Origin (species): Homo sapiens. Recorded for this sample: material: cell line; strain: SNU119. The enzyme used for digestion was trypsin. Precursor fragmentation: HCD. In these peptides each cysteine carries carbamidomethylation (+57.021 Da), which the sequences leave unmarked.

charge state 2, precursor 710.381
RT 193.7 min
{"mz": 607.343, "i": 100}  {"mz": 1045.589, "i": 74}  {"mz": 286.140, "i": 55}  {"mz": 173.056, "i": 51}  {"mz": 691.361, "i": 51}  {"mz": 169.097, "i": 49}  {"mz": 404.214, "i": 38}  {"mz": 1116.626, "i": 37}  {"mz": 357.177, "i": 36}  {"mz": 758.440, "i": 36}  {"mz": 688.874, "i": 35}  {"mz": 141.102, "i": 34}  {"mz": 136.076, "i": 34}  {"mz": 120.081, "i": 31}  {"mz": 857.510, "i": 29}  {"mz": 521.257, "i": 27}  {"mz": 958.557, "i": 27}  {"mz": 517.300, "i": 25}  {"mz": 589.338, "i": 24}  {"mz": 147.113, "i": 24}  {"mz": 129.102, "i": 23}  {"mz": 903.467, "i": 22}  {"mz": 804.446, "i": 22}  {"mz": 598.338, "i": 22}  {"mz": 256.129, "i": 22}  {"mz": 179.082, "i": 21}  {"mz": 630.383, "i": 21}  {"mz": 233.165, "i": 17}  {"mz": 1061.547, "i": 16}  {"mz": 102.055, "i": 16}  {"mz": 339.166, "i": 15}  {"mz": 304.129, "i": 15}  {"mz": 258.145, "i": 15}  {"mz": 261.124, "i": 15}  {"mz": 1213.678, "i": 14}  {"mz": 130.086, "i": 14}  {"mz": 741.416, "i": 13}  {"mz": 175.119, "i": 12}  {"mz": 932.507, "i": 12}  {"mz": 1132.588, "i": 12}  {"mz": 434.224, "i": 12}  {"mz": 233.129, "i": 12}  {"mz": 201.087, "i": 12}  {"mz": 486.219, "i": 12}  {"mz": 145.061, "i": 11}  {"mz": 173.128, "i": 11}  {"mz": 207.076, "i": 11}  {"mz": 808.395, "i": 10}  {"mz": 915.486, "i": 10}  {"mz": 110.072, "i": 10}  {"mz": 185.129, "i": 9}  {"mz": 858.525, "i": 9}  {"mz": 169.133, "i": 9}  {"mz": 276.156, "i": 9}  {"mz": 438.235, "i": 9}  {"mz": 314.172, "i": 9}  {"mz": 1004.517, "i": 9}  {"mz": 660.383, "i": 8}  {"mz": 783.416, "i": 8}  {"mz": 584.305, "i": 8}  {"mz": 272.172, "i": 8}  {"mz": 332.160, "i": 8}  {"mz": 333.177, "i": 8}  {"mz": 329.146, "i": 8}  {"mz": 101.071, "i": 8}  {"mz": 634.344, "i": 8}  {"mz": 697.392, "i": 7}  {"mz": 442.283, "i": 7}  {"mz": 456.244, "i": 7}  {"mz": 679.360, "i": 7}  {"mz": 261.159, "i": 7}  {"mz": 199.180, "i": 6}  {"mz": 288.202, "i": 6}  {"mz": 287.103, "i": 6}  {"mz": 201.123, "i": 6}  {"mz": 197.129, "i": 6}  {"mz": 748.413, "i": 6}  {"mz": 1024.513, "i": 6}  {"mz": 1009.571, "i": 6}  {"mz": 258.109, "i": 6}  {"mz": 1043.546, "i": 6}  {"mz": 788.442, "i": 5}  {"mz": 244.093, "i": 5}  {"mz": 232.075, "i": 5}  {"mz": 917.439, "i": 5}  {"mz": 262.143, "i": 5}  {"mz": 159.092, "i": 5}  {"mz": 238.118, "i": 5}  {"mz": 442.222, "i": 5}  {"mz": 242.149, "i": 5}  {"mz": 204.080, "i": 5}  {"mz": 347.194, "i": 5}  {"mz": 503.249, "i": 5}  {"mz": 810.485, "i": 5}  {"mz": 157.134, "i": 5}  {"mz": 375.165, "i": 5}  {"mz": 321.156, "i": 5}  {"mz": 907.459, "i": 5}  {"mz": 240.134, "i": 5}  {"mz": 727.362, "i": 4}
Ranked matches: {"[Carbamyl]-YPASTVQILGAEK": "99%"}
Modified residues: carbamylation on the N-terminus | Theoretical neutral mass: 1418.7405 Da | Matched intensity: 45% | Bond coverage: 12 of 12 | Measured neutral mass: 1418.747 Da | Order not fixed by the main ion series: none
Ion assignments: 101.07 -> imm Q; 102.06 -> imm E; 129.10 -> y1-H2O; 130.09 -> y1-NH3; 136.08 -> imm Y; 147.11 -> y1; 179.08 -> a1; 207.08 -> b1; 238.12 -> internal PAS-H2O; 242.15 -> internal LGA; 256.13 -> internal PAS; 258.11 -> internal GAE; 258.15 -> y2-H2O; 276.16 -> y2; 304.13 -> b2; 347.19 -> y3; 357.18 -> internal PAST; 375.17 -> b3; 404.21 -> y4; 456.24 -> internal PASTV; 517.30 -> y5; 584.31 -> internal PASTVQ; 598.34 -> y12-H2O++; 607.34 -> y12++; 630.38 -> y6; 741.42 -> y7-NH3; 758.44 -> y7; 857.51 -> y8; 958.56 -> y9; 1045.59 -> y10; 1116.63 -> y11; 1213.68 -> y12